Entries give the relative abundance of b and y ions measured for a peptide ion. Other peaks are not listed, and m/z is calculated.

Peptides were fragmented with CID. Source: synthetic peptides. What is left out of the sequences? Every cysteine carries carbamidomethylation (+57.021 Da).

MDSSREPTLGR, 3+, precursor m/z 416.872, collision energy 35
- (173.116, 1) y3++
- (175.119, 3) y1+
- (232.140, 2) y2+
- (247.075, 21) b2+
- (272.166, 6) y5++
- (289.124, 1) b5++
- (334.107, 2) b3+
- (336.687, 1) y6++
- (345.224, 5) y3+
- (353.645, 4) b6++
- (414.738, 1) y7++
- (421.139, 1) b4+
- (446.272, 3) y4+
- (452.695, 1) b8++
- (458.254, 10) y8++
- (501.770, 94) y9++
- (509.237, 1) b9++
- (537.748, 1) b10++
- (543.325, 5) y5+
- (559.283, 100) y10++
- (577.240, 1) b5+
- (672.367, 1) y6+
- (706.282, 2) b6+
- (904.383, 1) b8+

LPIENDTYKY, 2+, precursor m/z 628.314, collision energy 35
- (182.081, 2) y1+
- (211.144, 5) b2+
- (310.176, 8) y2+
- (324.228, 3) b3+
- (345.161, 1) y5++
- (402.182, 1) y6++
- (453.271, 5) b4+
- (473.239, 4) y3+
- (523.245, 6) y8++
- (537.777, 3) b9++
- (567.314, 2) b5+
- (571.772, 100) y9++
- (574.287, 12) y4+
- (682.341, 15) b6+
- (689.314, 3) y5+
- (783.388, 5) b7+
- (803.357, 13) y6+
- (932.400, 20) y7+
- (946.452, 25) b8+
- (1045.484, 24) y8+
- (1074.547, 12) b9+
- (1142.536, 8) y9+

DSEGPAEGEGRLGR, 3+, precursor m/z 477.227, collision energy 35
- (173.116, 1) y3++
- (175.119, 6) y1+
- (203.066, 9) b2+
- (232.140, 1) y2+
- (251.166, 1) y4++
- (279.677, 3) y5++
- (332.109, 5) b3+
- (344.198, 1) y6++
- (345.224, 1) y3+
- (372.709, 21) y7++
- (389.130, 6) b4+
- (437.230, 5) y8++
- (472.749, 1) y9++
- (486.183, 1) b5+
- (501.326, 1) y4+
- (521.275, 67) y10++
- (543.228, 1) b11++
- (549.786, 100) y11++
- (557.220, 1) b6+
- (558.347, 1) y5+
- (599.770, 1) b12++
- (614.307, 43) y12++
- (628.281, 1) b13++
- (657.823, 1) y13++
- (686.263, 1) b7+
- (687.390, 1) y6+
- (743.284, 1) b8+
- (744.411, 1) y7+
- (872.327, 1) b9+
- (873.454, 1) y8+

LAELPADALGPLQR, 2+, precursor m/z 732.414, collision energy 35
- (303.178, 1) y2+
- (314.171, 16) b3+
- (377.732, 1) y7++
- (416.262, 1) y3+
- (427.255, 19) b4+
- (435.246, 1) y8++
- (513.314, 23) y4+
- (519.291, 12) y10++
- (524.308, 1) b5+
- (570.336, 50) y5+
- (575.833, 13) y11++
- (595.345, 3) b6+
- (640.354, 4) y12++
- (675.872, 1) y13++
- (683.420, 13) y6+
- (710.372, 6) b7+
- (754.457, 9) y7+
- (781.409, 9) b8+
- (869.484, 7) y8+
- (894.493, 26) b9+
- (940.521, 4) y9+
- (951.515, 14) b10+
- (1037.574, 100) y10+
- (1048.567, 1) b11+
- (1150.658, 4) y11+
- (1161.651, 1) b12+
- (1279.700, 1) y12+
- (1289.710, 2) b13+
- (1350.738, 1) y13+

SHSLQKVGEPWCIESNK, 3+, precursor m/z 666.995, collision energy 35
- (213.111, 1) b4++
- (225.098, 21) b2+
- (239.119, 1) y4++
- (261.156, 1) y2+
- (277.140, 2) b5++
- (312.130, 4) b3+
- (341.188, 2) b6++
- (348.188, 7) y3+
- (375.676, 1) y6++
- (390.722, 6) b7++
- (419.233, 1) b8++
- (425.214, 1) b4+
- (468.716, 4) y7++
- (477.230, 5) y4+
- (483.754, 8) b9++
- (517.242, 34) y8++
- (532.280, 3) b10++
- (553.273, 13) b5+
- (581.763, 2) y9++
- (590.314, 6) y5+
- (610.274, 6) y10++
- (625.320, 4) b11++
- (659.808, 2) y11++
- (681.368, 5) b6+
- (705.335, 4) b12++
- (723.856, 6) y12++
- (750.345, 12) y6+
- (780.436, 3) b7+
- (787.885, 4) y13++
- (826.398, 6) b14++
- (837.458, 1) b8+
- (844.427, 49) y14++
- (869.914, 3) b15++
- (887.943, 100) y15++
- (926.936, 6) b16++
- (936.424, 8) y7+
- (956.473, 2) y16++
- (966.500, 16) b9+
- (1033.477, 37) y8+
- (1063.553, 1) b10+
- (1162.520, 2) y9+
- (1219.541, 8) y10+
- (1318.610, 3) y11+
- (1409.663, 1) b12+
- (1446.705, 1) y12+

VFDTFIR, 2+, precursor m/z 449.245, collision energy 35
- (175.119, 2) y1+
- (247.144, 32) b2+
- (288.203, 4) y2+
- (326.177, 1) y5++
- (362.171, 8) b3+
- (399.711, 2) y6++
- (435.271, 7) y3+
- (463.219, 4) b4+
- (536.319, 10) y4+
- (610.287, 2) b5+
- (651.346, 100) y5+
- (723.371, 2) b6+
- (798.414, 10) y6+

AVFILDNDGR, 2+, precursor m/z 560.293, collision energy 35
- (171.113, 3) b2+
- (175.119, 1) y1+
- (232.140, 4) y2+
- (318.181, 28) b3+
- (345.164, 1) y6++
- (347.167, 4) y3+
- (401.706, 2) y7++
- (431.265, 39) b4+
- (461.210, 14) y4+
- (475.241, 94) y8++
- (524.775, 2) y9++
- (544.349, 45) b5+
- (576.237, 80) y5+
- (659.376, 15) b6+
- (689.321, 100) y6+
- (773.419, 2) b7+
- (802.405, 34) y7+
- (888.446, 4) b8+
- (945.468, 2) b9+
- (949.474, 33) y8+

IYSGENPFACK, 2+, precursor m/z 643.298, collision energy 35
- (277.155, 19) b2+
- (307.143, 7) y2+
- (311.655, 1) y5++
- (364.187, 6) b3+
- (368.676, 1) y6++
- (378.181, 6) y3+
- (421.208, 1) b4+
- (461.708, 1) y8++
- (505.224, 12) y9++
- (525.249, 2) y4+
- (550.251, 6) b5+
- (586.756, 15) y10++
- (622.302, 21) y5+
- (664.294, 5) b6+
- (736.345, 17) y6+
- (761.346, 1) b7+
- (865.387, 5) y7+
- (908.415, 3) b8+
- (922.409, 17) y8+
- (979.452, 6) b9+
- (1009.441, 100) y9+
- (1139.483, 4) b10+
- (1172.504, 3) y10+

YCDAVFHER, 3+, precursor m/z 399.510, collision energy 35
- (175.119, 2) y1+
- (221.114, 5) y3++
- (294.648, 11) y4++
- (304.162, 7) y2+
- (324.101, 24) b2+
- (344.182, 7) y5++
- (379.701, 13) y6++
- (437.214, 100) y7++
- (439.128, 5) b3+
- (441.220, 16) y3+
- (447.184, 2) b7++
- (510.165, 6) b4+
- (511.705, 1) b8++
- (517.230, 90) y8++
- (588.289, 20) y4+
- (609.234, 6) b5+
- (687.357, 2) y5+
- (756.302, 1) b6+
- (758.394, 1) y6+

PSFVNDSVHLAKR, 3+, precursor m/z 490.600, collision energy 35
- (152.111, 1) y2++
- (175.119, 13) y1+
- (185.092, 13) b2+
- (244.171, 3) y4++
- (303.214, 6) y2+
- (312.701, 17) y5++
- (332.160, 6) b3+
- (362.235, 4) y6++
- (374.251, 10) y3+
- (405.751, 27) y7++
- (431.229, 5) b4+
- (463.264, 26) y8++
- (487.335, 1) y4+
- (520.286, 24) y9++
- (545.272, 6) b5+
- (548.775, 7) b10++
- (569.820, 39) y10++
- (584.293, 7) b11++
- (624.394, 18) y5+
- (643.354, 81) y11++
- (648.341, 8) b12++
- (660.299, 10) b6+
- (686.870, 100) y12++
- (723.462, 3) y6+
- (747.331, 3) b7+
- (810.494, 4) y7+
- (846.399, 2) b8+
- (925.521, 1) y8+
- (983.458, 1) b9+
- (1039.564, 1) y9+
- (1096.542, 1) b10+
- (1138.633, 1) y10+
- (1167.579, 1) b11+

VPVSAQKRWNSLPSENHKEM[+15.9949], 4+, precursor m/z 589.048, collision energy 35
- (166.053, 1) y1+
- (187.421, 1) y4+++
- (197.128, 6) b2+
- (212.099, 1) y3++
- (268.450, 1) y6+++
- (280.628, 4) y4++
- (289.512, 1) b8+++
- (295.096, 1) y2+
- (296.197, 3) b3+
- (297.461, 1) y7+++
- (337.650, 12) y5++
- (351.538, 1) b9+++
- (383.229, 1) b4+
- (389.552, 1) b10+++
- (396.517, 1) y10+++
- (402.171, 1) y6++
- (418.563, 1) b11+++
- (423.191, 7) y3+
- (433.764, 1) b8++
- (434.531, 1) y11+++
- (445.687, 1) y7++
- (454.266, 1) b5+
- (456.258, 1) b12+++
- (488.609, 1) b13+++
- (494.214, 13) y8++
- (496.558, 1) y12+++
- (517.619, 1) b14+++
- (526.804, 1) b9++
- (548.591, 21) y13+++
- (550.756, 1) y9++
- (560.250, 80) y4+
- (560.634, 80) b15+++
- (582.325, 1) b6+
- (591.290, 1) y14+++
- (594.272, 1) y10++
- (627.341, 2) b11++
- (633.976, 1) y15+++
- (644.334, 4) b17+++
- (651.293, 3) y11++
- (674.293, 7) y5+
- (683.883, 12) b12++
- (686.666, 33) y17+++
- (687.033, 100) b18+++
- (710.420, 1) b7+
- (719.688, 100) y18+++
- (732.410, 1) b13++
- (744.333, 2) y12++
- (752.039, 79) y19+++
- (775.926, 2) b14++
- (803.335, 2) y6+
- (822.383, 2) y13++
- (840.447, 19) b15++
- (866.521, 1) b8+
- (886.431, 1) y14++
- (890.367, 4) y7+
- (897.468, 6) b16++
- (950.460, 1) y15++
- (965.998, 1) b17++
- (985.979, 1) y16++
- (987.420, 14) y8+
- (1029.495, 3) y17++
- (1030.045, 3) b18++
- (1052.600, 1) b9+
- (1100.504, 1) y9+
- (1187.536, 1) y10+
- (1301.579, 1) y11+
- (1366.759, 1) b12+